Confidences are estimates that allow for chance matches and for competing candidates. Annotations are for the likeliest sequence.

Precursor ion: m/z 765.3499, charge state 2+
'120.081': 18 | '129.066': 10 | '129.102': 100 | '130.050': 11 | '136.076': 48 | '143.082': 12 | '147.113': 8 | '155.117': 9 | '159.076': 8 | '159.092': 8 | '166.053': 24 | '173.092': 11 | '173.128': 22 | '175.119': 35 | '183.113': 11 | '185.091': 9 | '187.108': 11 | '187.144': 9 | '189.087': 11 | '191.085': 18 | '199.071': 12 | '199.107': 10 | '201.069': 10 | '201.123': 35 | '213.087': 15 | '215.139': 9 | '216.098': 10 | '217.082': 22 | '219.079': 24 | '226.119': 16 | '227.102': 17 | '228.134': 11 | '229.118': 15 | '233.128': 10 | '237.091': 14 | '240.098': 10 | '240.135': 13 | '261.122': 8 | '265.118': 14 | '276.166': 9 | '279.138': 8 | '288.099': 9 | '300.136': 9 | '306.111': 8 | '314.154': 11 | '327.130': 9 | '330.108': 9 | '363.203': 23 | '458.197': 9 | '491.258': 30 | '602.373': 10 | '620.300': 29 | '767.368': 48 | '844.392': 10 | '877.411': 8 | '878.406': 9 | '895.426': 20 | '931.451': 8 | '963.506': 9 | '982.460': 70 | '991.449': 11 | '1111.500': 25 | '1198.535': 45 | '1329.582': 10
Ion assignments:
982.460	y(8)
767.368	y(6)
1198.535	y(10)
175.119	y(1)
201.123	b(2)
491.258	y(4)
620.300	y(5)
1111.500	y(9)
219.079	int(SM)
363.203	y(3)
173.128	a(2)
217.082	int(SE)
895.426	y(7)
191.085	int(SM-CO)
120.081	immonium F
199.071	int(SE-H2O)
189.087	int(ST)
314.154	b(3)-H2O
183.113	b(2)-H2O
201.069	int(SM-H2O)
216.098	int(SQ)
1329.582	y(11)
288.099	int(SMS-H2O)
276.166	y(2)
878.406	y(7)-NH3
306.111	int(SMS)
877.411	y(7)-H2O
Call: LSMSESQFEQSTR (confidence 0.99)
Calculated monoisotopic mass: 1528.6828 Da
Intensity explained: 52%
Cleavages seen: 11 of 12
Order taken from the database: L1-S2

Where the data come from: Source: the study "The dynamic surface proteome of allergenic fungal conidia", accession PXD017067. Protease for the digest: trypsin. Tandem mass spectra were obtained on Q Exactive.